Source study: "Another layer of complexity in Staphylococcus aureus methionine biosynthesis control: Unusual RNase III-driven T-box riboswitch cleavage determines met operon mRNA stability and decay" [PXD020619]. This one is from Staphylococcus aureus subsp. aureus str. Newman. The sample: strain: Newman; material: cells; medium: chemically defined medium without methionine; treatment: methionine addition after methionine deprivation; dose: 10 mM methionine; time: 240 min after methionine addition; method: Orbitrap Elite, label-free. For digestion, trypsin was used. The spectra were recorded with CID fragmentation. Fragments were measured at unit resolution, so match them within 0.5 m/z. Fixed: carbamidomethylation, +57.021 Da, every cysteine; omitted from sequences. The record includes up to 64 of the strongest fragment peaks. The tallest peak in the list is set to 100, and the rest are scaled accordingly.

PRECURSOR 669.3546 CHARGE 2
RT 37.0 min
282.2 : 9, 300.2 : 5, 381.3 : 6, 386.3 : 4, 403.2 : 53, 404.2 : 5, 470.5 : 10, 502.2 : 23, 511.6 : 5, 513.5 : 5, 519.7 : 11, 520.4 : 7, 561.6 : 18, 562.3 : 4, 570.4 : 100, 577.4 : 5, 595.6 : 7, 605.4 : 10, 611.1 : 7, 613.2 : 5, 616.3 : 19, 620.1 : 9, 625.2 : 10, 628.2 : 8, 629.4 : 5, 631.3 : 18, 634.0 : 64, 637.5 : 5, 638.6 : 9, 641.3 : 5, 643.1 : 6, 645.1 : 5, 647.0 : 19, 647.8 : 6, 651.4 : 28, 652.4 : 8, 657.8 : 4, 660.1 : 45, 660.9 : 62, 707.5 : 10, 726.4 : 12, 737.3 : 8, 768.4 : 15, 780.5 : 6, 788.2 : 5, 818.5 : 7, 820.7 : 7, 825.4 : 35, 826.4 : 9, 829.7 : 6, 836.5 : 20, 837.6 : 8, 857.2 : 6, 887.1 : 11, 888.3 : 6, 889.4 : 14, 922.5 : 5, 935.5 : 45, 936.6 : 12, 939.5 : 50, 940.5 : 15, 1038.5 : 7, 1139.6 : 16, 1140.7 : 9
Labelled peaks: 403.2 [y(3)]; 502.2 [y(4)]; 631.3 [y(5)]; 768.4 [y(6)]; 825.4 [y(7)]; 939.5 [y(8)]; 470.5 [y(8)^2]; 1038.5 [y(9)]; 519.7 [y(9)^2]; 1139.6 [y(10)]; 620.1 [y(11)^2]; 300.2 [b(3)]; 570.4 [b(6)]; 707.5 [b(7)]; 836.5 [b(8)]; 935.5 [b(9)]; 613.2 [y(5)-18]; 922.5 [y(8)-17]; 282.2 [b(3)-18]; 381.3 [b(4)-18]; 818.5 [b(8)-18]; 660.1 [precursor-18^2]; 404.2 [y(3) isotope]; 826.4 [y(7) isotope]; 837.6 [b(8) isotope]; 936.6 [b(9) isotope]; 940.5 [y(8) isotope]; 1140.7 [y(10) isotope]
Peptide call: VVTVNGHEVPMR [0.99]
Formula: C57H96N18O17S
Share of listed intensity explained: 57%
Protein: Response regulator SaeR (saeR, Q840P8)
Position in protein: 143-154
Taxon: Staphylococcus aureus